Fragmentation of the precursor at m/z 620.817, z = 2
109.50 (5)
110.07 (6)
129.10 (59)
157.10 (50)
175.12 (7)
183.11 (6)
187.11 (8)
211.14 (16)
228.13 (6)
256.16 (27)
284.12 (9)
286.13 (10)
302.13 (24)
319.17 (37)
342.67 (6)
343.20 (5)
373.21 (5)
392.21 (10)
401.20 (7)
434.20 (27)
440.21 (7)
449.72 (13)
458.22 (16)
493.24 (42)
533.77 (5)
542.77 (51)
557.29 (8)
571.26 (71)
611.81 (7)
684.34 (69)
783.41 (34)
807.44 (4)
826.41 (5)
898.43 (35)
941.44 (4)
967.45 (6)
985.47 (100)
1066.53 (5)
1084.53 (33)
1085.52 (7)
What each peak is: 110.07 = imm(H), 129.10 = a2, 157.10 = b2, 175.12 = y1, 187.11 = internal-VS, 256.16 = b3, 284.12 = internal-VSD-H2O, 302.13 = internal-VSD, 319.17 = y3, 342.67 = y6^2, 343.20 = b4, 392.21 = y7^2, 401.20 = internal-VVSD, 434.20 = y4, 440.21 = b5-H2O, 449.72 = y8^2, 458.22 = b5, 493.24 = y9^2, 542.77 = y10^2, 557.29 = b6, 571.26 = y5, 611.81 = p-H2O^2, 684.34 = y6, 783.41 = y7, 807.44 = b8, 898.43 = y8, 985.47 = y9, 1084.53 = y10
Likeliest peptide: GVVSDVIHDSGR (prob. 99%)
Elemental formula: C51H85N17O19; Backbone bonds with an ion: 9 of 11; Observed mass: 1239.619 Da; Residues the ladder does not order: G1-V2, S10-G11

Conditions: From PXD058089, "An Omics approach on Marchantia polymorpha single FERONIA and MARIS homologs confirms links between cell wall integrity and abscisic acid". The material is from Marchantia polymorpha. Conditions of this sample: run type: fraction series; material: thallus with rhizoids; pooled conditions: Tak-1, Tak-2, Mpfer-1, Mpmri-1; extract: strong cation exchange fractionation; fraction: SCX fraction 8. Protease for the digest: trypsin. Precursors were fragmented using HCD; instrument: Q Exactive Plus.